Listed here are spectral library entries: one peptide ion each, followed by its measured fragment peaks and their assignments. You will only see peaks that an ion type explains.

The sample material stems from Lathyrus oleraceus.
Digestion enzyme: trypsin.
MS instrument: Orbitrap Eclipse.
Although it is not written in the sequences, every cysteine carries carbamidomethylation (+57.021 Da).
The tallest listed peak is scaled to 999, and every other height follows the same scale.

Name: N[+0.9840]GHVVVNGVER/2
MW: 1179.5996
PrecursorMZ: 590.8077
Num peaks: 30
110.071 185 imm. H
167.092 15 internal GH-CO
175.119 102 y1
195.087 41 internal GH
209.139 35 internal HV-CO
237.135 55 internal HV
282.120 176 a3
292.105 49 b3-H2O
293.085 29 b3-NH3
294.156 68 internal GHV
310.115 612 b3
381.189 153 a4
391.173 34 b4-H2O
409.184 340 b4
460.252 64 y4
480.259 29 a5
490.241 18 b5-H2O
504.784 150 y9^2
508.252 170 b5
533.292 117 y10^2
557.270 25 y5-NH3
574.294 239 y5
581.803 96 precursor-H2O^2
582.294 89 precursor-NH3^2
607.320 60 b6
673.363 476 y6
721.364 20 b7
772.431 999 y7
871.500 632 y8
1006.491 22 b10
Confidence: secure